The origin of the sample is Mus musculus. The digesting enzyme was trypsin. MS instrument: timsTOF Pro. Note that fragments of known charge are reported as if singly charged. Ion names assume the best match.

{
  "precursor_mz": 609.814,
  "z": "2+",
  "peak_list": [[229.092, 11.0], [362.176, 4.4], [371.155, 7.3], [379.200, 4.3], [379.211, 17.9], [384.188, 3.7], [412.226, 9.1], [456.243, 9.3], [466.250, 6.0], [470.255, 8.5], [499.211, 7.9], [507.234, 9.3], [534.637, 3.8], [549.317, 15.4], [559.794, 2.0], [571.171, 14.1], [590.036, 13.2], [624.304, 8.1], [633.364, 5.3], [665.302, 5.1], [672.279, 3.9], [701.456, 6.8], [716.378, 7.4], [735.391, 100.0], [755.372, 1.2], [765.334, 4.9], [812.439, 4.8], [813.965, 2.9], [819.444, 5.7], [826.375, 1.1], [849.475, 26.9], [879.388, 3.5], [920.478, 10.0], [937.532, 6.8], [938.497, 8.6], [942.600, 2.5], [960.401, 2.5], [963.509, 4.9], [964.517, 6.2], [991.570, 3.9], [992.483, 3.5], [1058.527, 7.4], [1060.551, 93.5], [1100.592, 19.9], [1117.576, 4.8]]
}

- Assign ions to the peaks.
  379.211 [y3 +FGR]; 549.317 [y5 +GL]; 735.391 [y6 +W]; 963.509 [y8 +N[Deamidated]L]; 1060.551 [y9 +P]; 1117.576 [y10 +G]; 371.155 [b4]; 362.176 [y3-NH3]

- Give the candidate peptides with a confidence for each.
  TGPN[Deamidated]LWGLFGR
Reliability: fairly confident, 95%
Next best: -

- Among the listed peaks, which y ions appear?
  y3, y5, y6, y8, y9 and y10.

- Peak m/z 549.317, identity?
  m/z: 549.317 | Ion: y5 | Description: the last 5 residues (GLFGR), charge 1+

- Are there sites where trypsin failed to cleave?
  None.

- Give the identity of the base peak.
  m/z 735.391 is assigned as y6, that is, the last 6 residues (WGLFGR), charge 1+.